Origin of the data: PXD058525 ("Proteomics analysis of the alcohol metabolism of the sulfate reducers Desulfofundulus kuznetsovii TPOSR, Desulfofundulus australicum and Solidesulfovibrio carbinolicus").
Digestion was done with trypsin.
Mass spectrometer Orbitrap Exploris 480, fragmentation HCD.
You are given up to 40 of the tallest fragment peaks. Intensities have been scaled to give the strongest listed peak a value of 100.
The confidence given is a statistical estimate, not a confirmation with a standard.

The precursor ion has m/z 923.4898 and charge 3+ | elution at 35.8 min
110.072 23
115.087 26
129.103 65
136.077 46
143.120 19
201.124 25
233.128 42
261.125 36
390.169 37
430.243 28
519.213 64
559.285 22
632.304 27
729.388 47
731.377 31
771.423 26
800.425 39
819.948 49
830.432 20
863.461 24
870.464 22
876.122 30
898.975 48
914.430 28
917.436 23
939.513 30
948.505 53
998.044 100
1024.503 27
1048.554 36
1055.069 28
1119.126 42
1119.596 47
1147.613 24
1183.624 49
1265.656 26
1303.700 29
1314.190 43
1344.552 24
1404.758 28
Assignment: AAPYEEIVVASPHTGVVTFAGIEPGTR (prob. 0.99)
Modifications: none | Chemical formula: C125H194N32O39 | Monoisotopic mass: 2767.4181 Da | Error: +10.6 ppm | Measured neutral mass: 2767.448 Da | Residues whose order the peaks leave open: P3-Y4, E5-I7, P12-H13, G15-V16, T18-F19, G21-I22, P24-R27
Fragment annotation:
Imm-H 110.072
a2 115.087
Imm-Y 136.077
int(VT) 201.124
int(PY-CO) 233.128
int(PY) 261.125
int(PYE) 390.169
y4 430.243
int(PYEE) 519.213
y5 559.285
y7 729.388
y8 800.425
y16++ 819.948
y17++ 863.461
y25+++ 876.122
y18++ 898.975
y19-H2O++ 939.513
y19++ 948.505
y20++ 998.044
y10 1048.554
y11 1147.613
y23++ 1183.624
y13 1303.700
y14 1404.758